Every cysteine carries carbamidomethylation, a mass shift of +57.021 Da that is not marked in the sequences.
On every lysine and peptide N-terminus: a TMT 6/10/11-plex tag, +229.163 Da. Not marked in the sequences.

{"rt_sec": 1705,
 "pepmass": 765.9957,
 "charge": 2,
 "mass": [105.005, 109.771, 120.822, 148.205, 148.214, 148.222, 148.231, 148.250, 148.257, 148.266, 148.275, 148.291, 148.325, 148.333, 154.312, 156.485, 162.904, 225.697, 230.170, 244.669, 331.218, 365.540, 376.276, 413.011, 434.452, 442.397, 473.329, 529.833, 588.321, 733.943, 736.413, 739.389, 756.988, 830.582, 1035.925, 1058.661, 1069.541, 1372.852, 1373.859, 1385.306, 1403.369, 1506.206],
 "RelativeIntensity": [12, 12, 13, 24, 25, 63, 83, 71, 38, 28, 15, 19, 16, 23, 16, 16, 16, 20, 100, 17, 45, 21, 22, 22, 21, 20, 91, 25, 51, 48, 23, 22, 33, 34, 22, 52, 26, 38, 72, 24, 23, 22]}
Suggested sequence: TQEIKPK
Est. probability: 95%
Mods: only the fixed ones
Chemical formula: C61[13C]12H126N13[15N]3O18
Precursor error: +1.2 ppm
Intensity explained: 33%
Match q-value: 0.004
From protein: Calpastatin (CAST, A0ABI7WUM1)
Organism: Felis catus
What each peak is:
  230.170 cleaved tag
  331.218 b1
  376.276 y1
  473.329 y2
  529.833 b5(2+)
  588.321 b3
  756.988 prec-18(2+)
  830.582 y3
  1058.661 b5

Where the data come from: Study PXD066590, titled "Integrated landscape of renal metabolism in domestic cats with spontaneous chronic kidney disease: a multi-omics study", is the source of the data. The biological source of the sample is Felis catus. Recorded for this sample: material: kidney cortex. Cleaved with trypsin. The peptides were measured on Orbitrap Fusion Lumos.